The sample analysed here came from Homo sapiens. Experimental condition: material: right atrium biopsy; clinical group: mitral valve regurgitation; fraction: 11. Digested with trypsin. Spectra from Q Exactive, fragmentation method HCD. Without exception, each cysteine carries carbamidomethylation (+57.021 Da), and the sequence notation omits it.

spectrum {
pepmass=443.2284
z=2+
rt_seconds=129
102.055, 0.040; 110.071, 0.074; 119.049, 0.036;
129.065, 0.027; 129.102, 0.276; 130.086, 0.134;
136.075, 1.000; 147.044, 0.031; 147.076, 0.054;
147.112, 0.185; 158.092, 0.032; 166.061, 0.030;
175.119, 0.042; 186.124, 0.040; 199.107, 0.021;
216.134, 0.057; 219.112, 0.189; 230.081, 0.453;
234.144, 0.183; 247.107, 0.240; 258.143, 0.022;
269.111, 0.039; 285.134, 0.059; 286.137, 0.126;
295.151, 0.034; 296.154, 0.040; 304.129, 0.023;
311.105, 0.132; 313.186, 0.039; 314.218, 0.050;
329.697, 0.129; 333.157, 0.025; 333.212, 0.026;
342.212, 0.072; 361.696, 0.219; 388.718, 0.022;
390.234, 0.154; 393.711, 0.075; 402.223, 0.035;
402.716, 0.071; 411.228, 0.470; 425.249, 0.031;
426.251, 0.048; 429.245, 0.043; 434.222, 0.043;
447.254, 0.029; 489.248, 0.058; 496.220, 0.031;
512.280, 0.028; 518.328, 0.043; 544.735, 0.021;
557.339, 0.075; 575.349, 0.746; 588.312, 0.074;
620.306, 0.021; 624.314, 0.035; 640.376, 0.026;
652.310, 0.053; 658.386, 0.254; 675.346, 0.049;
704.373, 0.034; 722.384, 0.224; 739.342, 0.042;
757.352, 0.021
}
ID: YM(+15.99)GKGVSK [confident]
Formula: C38H64N10O12S; Calculated mass: 884.4426 Da; Error: -0.4 ppm; Bond coverage: 7 of 7; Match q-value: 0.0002; Protein match: Alpha-enolase (ENO1, P06733); Position in protein: 57-64; Species: Homo sapiens
Marked peaks: 129.10 y1-18; 130.09 y1-17; 136.08 immonium Y; 147.11 y1; 186.12 GK internal; 216.13 y2-18; 234.14 y2; 247.11 b2-64; 304.13 b3-64; 311.11 b2; 329.70 y7-64^2; 333.16 M(+15.99)GK internal; 333.21 y3; 342.21 GKGV internal; 361.70 y7^2; 390.23 y4; 411.23 precursor-64^2; 434.22 precursor-18^2; 489.25 b5-64; 496.22 b4; 518.33 y5; 557.34 y6-18; 575.35 y6; 588.31 b6-64; 624.31 a6; 652.31 b6; 658.39 y7-64; 675.35 b7-64; 704.37 y7-18; 722.38 y7; 739.34 b7